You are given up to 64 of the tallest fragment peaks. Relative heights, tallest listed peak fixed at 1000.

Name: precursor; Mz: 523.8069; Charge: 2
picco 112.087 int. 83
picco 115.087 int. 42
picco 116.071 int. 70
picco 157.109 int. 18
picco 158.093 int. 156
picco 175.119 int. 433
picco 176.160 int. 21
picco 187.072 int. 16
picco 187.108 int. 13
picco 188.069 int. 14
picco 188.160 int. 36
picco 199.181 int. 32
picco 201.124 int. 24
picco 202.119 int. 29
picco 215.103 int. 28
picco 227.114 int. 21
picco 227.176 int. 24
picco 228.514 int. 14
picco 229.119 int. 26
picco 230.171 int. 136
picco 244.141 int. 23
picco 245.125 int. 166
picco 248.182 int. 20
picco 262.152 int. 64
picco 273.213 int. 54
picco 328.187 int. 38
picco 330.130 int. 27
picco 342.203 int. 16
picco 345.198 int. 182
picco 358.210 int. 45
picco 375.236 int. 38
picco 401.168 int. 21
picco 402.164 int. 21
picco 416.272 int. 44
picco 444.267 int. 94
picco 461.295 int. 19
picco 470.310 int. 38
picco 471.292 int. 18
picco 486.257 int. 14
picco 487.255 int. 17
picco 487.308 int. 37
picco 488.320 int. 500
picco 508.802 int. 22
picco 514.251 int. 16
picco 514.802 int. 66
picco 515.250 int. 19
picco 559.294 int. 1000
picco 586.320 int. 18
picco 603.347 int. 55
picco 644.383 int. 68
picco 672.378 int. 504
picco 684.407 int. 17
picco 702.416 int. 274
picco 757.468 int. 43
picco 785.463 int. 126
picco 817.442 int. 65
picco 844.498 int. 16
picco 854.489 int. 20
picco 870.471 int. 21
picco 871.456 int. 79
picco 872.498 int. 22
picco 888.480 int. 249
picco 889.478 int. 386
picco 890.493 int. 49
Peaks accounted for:
175.119 y1 +R
262.152 y2 +S
375.236 y3 +L
488.320 y4 +L
603.347 y5 +D
702.416 y6 +V
345.198 b1 +[TMT6plex]-D
444.267 b2 +V
559.294 b3 +D
672.378 b4 +L
785.463 b5 +L
872.498 b6 +S
157.109 y1-H2O
158.093 y1-NH3
244.141 y2-H2O
245.125 y2-NH3
358.210 y3-NH3
470.310 y4-H2O
471.292 y4-NH3
586.320 y5-NH3
684.407 y6-H2O
854.489 b6-H2O
416.272 a2
644.383 a4
757.468 a5
844.498 a6
514.802 parent-H2O++
187.108 internal VD-CO
199.181 internal LL-CO
201.124 internal LS
215.103 internal VD
227.176 internal LL
229.119 internal DL
328.187 internal VDL
342.203 internal DLL
112.087 Imm-R-NH3
230.171 intact tag
Assignment: [TMT6plex]-DVDLLSR (very strong, 99%)
Modifications: a TMT 6/10/11-plex tag on the N-terminus
Elemental formula: C42[13C]4H80N11[15N]O15
Calculated mass: 1045.5971 Da
Backbone bonds with an ion: 6 of 6

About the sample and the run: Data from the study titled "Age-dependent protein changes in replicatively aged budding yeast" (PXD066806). The sample analysed here came from Saccharomyces cerevisiae. Sample conditions: strain: BY4743 (diploid); material: isolated nuclei. Digestion: trypsin. Measured on Q Exactive.